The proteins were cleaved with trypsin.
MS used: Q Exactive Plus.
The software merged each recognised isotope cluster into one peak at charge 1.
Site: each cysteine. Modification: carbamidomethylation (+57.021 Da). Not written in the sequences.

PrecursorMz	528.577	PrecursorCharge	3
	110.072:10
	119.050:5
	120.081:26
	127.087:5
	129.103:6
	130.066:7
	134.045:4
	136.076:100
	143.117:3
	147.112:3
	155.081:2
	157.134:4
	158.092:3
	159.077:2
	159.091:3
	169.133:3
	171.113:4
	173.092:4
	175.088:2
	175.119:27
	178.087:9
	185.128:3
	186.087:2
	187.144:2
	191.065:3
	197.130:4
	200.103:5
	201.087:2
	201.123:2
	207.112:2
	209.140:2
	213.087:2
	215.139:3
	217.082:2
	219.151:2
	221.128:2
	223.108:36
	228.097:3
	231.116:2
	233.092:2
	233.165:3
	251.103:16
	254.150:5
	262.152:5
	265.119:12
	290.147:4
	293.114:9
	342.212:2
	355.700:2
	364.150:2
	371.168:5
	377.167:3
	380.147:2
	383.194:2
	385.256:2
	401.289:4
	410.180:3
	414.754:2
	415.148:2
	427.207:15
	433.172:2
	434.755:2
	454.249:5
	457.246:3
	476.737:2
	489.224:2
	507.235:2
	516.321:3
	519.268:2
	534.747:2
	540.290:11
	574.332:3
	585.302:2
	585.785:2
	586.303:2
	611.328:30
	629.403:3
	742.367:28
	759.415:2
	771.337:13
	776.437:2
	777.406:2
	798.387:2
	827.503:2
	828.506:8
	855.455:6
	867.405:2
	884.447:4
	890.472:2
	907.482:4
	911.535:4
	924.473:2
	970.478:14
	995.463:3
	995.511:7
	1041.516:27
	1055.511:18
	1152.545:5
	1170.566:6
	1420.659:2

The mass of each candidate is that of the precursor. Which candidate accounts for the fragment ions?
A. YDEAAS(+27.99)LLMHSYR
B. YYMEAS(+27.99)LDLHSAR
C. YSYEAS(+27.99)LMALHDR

The peptide is YSYEAS(+27.99)LMALHDR (C).

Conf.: strong, 90%
Peak identities: 175.119 [y1] | 290.147 [y2] | 427.207 [y3] | 540.290 [y4] | 611.328 [y5] | 742.367 [y6] | 855.455 [y7] | 970.478 [y8] | 1041.516 [y9] | 1170.566 [y10] | 585.785 [y10++] | 1420.659 [y12] | 251.103 [b2] | 158.092 [y1-NH3] | 410.180 [y3-NH3] | 476.737 [y8-H2O++] | 1152.545 [y10-H2O] | 233.092 [b2-H2O] | 223.108 [a2] | 157.134 [internal AL-CO] | 173.092 [internal EA-CO] | 185.128 [internal AL] | 201.087 [internal EA] | 265.119 [internal YE-CO] | 293.114 [internal YE] | 364.150 [internal YEA] | 380.147 [internal SYE] | 110.072 [H immonium] | 136.076 [Y immonium]